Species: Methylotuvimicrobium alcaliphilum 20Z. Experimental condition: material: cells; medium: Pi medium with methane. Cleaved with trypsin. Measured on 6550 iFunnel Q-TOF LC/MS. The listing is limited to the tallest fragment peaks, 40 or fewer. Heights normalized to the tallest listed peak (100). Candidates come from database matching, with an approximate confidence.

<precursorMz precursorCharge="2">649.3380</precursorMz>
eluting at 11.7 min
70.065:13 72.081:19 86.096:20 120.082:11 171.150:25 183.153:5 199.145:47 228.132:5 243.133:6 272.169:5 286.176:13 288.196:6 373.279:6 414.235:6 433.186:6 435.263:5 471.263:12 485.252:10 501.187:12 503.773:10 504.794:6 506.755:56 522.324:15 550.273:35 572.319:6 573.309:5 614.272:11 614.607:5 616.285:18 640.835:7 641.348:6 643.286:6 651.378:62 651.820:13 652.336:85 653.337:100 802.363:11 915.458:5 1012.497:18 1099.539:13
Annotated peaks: {"471.263": "y4", "572.319": "y5", "802.363": "y7", "915.458": "y8", "1012.497": "y9", "506.755": "y9++", "1099.539": "y10", "550.273": "y10++", "199.145": "b2", "286.176": "b3", "171.150": "a2", "640.835": "precursor-NH3++", "70.065": "immonium P", "72.081": "immonium V", "86.096": "immonium L/I"}
Sequences that fit: {"VVSPIDDTPAQR": "99%"}
Molecular formula: C55H92N16O20; Calculated mass: 1296.6674 Da; Precursor mass error: -4.6 ppm; Matched intensity: 41%; Backbone bonds with an ion: 6 of 11; Protein's organism: Methylotuvimicrobium alcaliphilum; Measured neutral mass: 1296.661 Da; Order not shown by the fragments: P9-R12